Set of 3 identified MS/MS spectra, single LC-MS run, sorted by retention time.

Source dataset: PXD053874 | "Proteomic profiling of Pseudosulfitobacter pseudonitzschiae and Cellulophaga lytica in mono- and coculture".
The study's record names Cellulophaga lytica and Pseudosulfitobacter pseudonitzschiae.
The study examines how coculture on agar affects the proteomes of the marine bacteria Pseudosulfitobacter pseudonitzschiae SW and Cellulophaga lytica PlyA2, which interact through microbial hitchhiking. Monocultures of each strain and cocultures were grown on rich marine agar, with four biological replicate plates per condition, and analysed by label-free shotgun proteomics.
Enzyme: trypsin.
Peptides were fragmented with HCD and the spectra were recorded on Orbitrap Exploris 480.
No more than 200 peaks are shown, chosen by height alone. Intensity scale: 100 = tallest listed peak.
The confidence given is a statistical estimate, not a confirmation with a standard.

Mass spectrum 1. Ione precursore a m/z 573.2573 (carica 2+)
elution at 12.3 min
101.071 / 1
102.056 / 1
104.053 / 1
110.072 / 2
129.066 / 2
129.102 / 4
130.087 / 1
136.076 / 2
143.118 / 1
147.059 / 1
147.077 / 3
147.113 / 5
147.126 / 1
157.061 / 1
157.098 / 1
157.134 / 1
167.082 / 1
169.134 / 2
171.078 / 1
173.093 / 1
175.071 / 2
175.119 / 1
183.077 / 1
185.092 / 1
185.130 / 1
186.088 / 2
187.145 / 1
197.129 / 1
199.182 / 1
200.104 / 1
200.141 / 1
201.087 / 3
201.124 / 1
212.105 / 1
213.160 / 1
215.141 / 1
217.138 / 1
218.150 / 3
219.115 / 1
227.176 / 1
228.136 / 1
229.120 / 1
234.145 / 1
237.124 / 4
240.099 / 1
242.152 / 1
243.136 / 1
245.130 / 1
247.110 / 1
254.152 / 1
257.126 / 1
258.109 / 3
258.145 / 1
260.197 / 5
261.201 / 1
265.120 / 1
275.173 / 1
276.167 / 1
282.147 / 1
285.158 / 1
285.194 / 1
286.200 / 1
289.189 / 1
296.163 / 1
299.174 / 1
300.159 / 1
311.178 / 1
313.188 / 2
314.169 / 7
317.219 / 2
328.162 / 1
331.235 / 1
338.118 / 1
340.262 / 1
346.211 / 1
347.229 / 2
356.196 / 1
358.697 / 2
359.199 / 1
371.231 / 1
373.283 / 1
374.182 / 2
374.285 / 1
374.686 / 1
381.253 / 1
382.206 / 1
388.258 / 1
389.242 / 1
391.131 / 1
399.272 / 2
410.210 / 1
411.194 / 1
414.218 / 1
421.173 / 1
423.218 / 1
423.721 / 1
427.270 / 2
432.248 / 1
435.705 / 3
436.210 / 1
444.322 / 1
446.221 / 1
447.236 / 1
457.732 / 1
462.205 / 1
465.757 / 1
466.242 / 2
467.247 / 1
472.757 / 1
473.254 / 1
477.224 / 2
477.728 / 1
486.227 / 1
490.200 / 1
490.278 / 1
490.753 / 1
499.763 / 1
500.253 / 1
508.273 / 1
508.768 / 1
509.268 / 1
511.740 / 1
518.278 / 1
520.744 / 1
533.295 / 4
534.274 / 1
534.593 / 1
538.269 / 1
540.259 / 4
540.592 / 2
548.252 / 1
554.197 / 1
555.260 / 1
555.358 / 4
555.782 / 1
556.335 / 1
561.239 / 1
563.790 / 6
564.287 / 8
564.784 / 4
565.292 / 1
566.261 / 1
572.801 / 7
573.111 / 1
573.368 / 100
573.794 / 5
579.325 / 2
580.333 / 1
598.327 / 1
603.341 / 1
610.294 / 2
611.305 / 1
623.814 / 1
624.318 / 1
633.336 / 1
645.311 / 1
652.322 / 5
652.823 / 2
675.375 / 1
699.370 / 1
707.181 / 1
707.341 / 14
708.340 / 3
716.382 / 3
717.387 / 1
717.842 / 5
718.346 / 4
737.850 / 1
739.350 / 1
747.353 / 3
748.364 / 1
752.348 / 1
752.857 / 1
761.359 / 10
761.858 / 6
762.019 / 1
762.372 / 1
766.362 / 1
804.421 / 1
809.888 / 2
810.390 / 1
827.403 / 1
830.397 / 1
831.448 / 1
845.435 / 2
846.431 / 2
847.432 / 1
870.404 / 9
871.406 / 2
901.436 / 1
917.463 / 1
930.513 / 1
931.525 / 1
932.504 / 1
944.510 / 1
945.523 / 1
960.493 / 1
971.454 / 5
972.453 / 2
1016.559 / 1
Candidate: SSTYC[+71.0371]TDVAK (high, 90%)
Species: Cellulophaga lytica
Assigned peaks: 147.113: y1; 218.150: y2; 317.219: y3; 432.248: y4; 533.295: y5; 707.341: y6; 870.404: y7; 435.705: y7++; 971.454: y8; 486.227: y8++; 175.071: b2; 129.102: y1-H2O; 130.087: y1-NH3; 200.141: y2-H2O; 201.124: y2-NH3; 258.145: y5-H2O++; 477.224: y8-H2O++; 520.744: y9-H2O++; 157.061: b2-H2O; 258.109: b3-H2O; 421.173: b4-H2O; 147.077: a2; 391.131: internal C[+71.0371]TD; 490.200: internal C[+71.0371]TDV; 136.076: immonium Y; 436.210: y7++ M+1; 477.728: y8-H2O++ M+1; 708.340: y6 M+1; 871.406: y7 M+1; 972.453: y8 M+1

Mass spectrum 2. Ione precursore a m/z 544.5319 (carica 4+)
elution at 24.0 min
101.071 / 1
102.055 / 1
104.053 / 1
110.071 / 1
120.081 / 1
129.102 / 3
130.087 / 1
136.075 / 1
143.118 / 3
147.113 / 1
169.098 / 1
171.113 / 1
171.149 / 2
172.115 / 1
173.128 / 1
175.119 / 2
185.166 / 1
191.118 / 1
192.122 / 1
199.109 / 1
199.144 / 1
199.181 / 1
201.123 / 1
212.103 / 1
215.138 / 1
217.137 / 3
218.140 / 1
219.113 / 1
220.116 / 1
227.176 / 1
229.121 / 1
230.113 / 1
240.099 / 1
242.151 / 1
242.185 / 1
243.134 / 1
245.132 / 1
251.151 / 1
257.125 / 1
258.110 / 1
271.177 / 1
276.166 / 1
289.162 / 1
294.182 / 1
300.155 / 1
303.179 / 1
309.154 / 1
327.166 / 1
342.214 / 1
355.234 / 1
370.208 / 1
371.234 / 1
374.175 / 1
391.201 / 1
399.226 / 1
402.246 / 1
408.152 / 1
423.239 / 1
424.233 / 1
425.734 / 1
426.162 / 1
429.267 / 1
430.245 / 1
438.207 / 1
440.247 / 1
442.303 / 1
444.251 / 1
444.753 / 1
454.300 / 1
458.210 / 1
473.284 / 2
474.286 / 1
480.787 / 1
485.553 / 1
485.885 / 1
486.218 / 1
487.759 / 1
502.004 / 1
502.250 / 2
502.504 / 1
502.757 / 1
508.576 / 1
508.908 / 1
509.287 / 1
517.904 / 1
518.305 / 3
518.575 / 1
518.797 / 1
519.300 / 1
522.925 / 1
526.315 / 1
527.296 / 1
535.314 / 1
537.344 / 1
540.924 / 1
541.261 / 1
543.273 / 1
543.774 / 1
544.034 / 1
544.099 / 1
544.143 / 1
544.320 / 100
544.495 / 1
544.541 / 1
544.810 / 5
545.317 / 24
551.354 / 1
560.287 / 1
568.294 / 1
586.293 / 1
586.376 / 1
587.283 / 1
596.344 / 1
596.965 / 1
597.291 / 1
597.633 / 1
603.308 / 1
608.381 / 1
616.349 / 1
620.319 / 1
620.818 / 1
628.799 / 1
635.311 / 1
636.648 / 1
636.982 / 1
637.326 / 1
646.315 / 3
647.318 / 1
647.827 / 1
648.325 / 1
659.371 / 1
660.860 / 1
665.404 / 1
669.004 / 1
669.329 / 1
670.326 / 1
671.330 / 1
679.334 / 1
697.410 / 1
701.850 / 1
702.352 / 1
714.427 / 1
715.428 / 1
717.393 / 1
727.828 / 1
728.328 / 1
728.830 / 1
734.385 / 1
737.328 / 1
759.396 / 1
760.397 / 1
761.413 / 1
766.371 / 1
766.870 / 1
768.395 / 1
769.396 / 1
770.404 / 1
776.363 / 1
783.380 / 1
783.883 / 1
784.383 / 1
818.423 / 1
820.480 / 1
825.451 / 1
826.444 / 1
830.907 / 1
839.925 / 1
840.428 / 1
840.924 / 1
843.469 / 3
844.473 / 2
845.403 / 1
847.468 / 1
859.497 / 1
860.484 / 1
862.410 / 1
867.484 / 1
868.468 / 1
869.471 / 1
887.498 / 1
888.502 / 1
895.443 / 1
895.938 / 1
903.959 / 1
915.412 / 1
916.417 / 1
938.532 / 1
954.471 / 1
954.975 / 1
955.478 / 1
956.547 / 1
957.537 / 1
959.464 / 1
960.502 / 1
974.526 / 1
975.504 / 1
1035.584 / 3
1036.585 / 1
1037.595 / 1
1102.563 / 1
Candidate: GLPTQIYYHQN[+0.9840]GHGGPPPIK (high, 90%); or GLPTQIYYHQ[+0.9840]NGHGGPPPIK (very low, 5%)
Elemental formula: C100H147N27O28
Theoretical neutral mass: 2174.0909 Da
Precursor error: +3.5 ppm
Species: Cellulophaga lytica
Assigned peaks (first sequence): 147.113: y1; 454.300: y4; 551.354: y5; 608.381: y6; 665.404: y7; 859.497: y9; 430.245: y9++; 974.526: y10; 487.759: y10++; 1102.563: y11; 620.319: y12++; 701.850: y13++; 783.380: y14++; 839.925: y15++; 560.287: y15+++; 903.959: y16++; 954.471: y17++; 636.648: y17+++; 669.004: y18+++; 502.004: y18++++; 171.113: b2; 129.102: y1-H2O; 130.087: y1-NH3; 242.185: y2-H2O; 895.443: y16-NH3++; 143.118: a2; 101.071: immonium Q; 110.071: immonium H; 136.075: immonium Y; 172.115: b2 M+1; 620.818: y12++ M+1; 636.982: y17+++ M+1; 702.352: y13++ M+1; 783.883: y14++ M+1; 784.383: y14++ M+2; 840.428: y15++ M+1; 840.924: y15++ M+2; 895.938: y16-NH3++ M+1; 954.975: y17++ M+1; 955.478: y17++ M+2

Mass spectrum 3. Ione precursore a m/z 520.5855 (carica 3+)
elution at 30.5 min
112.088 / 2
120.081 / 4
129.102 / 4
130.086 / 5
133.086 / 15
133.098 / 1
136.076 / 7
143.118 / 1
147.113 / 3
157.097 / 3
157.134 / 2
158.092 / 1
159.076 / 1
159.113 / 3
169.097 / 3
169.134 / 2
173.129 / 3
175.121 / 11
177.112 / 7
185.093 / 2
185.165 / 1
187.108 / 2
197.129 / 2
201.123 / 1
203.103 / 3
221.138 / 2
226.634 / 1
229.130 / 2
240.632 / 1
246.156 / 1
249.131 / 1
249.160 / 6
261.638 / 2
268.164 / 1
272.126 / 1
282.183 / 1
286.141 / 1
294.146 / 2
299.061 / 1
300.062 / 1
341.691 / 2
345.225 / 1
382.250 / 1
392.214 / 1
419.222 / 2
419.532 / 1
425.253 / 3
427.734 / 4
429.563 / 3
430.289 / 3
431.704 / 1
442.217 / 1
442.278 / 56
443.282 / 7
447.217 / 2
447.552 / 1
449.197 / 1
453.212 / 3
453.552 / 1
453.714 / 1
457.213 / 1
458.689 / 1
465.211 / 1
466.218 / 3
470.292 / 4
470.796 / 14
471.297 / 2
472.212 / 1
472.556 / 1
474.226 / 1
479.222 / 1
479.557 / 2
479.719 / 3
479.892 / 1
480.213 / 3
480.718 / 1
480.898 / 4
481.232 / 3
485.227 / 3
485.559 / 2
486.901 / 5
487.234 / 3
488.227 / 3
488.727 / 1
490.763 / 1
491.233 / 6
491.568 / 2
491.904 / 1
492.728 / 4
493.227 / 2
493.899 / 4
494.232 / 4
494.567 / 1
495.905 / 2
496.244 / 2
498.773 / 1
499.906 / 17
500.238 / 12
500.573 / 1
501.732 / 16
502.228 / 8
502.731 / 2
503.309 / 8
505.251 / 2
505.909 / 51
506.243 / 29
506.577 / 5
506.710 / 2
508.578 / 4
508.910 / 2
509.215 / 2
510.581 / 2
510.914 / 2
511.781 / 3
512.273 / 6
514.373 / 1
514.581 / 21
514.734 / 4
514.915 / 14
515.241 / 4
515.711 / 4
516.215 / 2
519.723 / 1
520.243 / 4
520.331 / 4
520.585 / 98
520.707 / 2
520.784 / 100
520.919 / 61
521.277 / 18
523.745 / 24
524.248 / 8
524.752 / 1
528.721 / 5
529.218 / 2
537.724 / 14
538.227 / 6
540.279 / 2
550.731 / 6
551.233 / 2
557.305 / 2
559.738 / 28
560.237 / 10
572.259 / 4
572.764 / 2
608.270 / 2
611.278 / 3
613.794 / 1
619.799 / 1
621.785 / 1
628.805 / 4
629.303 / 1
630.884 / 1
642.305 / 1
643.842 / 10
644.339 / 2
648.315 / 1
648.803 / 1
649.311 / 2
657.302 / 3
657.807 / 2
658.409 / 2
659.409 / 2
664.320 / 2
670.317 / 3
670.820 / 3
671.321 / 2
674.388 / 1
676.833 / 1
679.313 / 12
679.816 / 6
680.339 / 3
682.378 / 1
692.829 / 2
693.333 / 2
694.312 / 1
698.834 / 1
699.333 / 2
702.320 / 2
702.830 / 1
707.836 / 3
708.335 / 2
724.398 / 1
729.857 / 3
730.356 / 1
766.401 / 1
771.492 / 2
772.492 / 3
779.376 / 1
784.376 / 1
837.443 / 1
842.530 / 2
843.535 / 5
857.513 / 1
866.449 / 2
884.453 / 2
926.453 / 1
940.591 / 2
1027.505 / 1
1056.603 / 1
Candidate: TTTIISFSNDPVAR with a calcium ion in place of two protons (+37.947 Da) (unlocalised) (high, 90%)
Species: Cellulophaga lytica
Assigned peaks: 175.121: y1; 246.156: y2; 345.225: y3; 442.278: y4; 515.711: y9++; 572.259: y10++; 628.805: y11++; 679.313: y12++; 729.857: y13++; 486.901: y13+++; 203.103: b2; 158.092: y1-NH3; 229.130: y2-NH3; 425.253: y4-NH3; 506.710: y9-H2O++; 619.799: y11-H2O++; 670.317: y12-H2O++; 185.093: b2-H2O; 286.141: b3-H2O; 514.581: precursor-H2O+++; 520.585: precursor+++; 268.164: internal PVA; 112.088: immonium R-NH3; 120.081: immonium F; 443.282: y4 M+1; 487.234: y13+++ M+1; 514.915: precursor-H2O+++ M+1; 516.215: y9++ M+1; 520.919: precursor+++ M+1; 572.764: y10++ M+1; 629.303: y11++ M+1; 670.820: y12-H2O++ M+1; 671.321: y12-H2O++ M+2; 679.816: y12++ M+1; 730.356: y13++ M+1